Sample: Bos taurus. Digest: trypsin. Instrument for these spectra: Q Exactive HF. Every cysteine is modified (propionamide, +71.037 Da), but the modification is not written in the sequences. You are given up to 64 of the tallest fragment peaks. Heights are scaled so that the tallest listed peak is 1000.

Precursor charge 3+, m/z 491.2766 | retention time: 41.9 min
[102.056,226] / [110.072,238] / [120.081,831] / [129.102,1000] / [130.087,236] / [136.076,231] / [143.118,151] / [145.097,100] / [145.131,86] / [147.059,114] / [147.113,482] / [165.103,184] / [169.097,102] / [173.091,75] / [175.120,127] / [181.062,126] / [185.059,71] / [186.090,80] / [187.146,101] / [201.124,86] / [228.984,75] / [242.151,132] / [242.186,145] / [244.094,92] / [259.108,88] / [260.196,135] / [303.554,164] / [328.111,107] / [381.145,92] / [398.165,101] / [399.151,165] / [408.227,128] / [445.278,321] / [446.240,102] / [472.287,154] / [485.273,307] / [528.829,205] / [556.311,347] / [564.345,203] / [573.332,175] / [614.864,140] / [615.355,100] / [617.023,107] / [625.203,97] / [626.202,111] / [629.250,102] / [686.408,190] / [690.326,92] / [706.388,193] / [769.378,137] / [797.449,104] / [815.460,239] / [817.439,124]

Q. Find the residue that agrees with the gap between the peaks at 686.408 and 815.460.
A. The two peaks differ by 129.052; this matches glutamate (E), residue mass 129.043.

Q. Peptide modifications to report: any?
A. No reportable modification.

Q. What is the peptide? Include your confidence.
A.
1. QDTALKELQGQLK [very strong, 99%]

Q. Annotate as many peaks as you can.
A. imm. E 102.056; y1-H2O 129.102; y1-NH3 130.087; TA-CO internal 145.097; y1 147.113; TA internal 173.091; LQ internal 242.151; y2-H2O 242.186; b2 244.094; y2 260.196; b3-NH3 328.111; b4-H2O 398.165; b4-NH3 399.151; y7^2 408.227; y4 445.278; y8^2 472.287; p-H2O^3 485.273; y9^2 528.829; y5-NH3 556.311; y10^2 564.345; y5 573.332; y11^2 614.864; y6 686.408; b7-NH3 769.378; y7-H2O 797.449; y7 815.460

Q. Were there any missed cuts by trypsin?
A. After K6; 1 in total.

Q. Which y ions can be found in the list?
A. y1, y2, y4, y5, y6, y7, y8, y9, y10 and y11.

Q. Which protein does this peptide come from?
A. Golgin A4 (GOLGA4, A0A3Q1N365), residues 1152 to 1164.

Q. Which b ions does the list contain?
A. b2.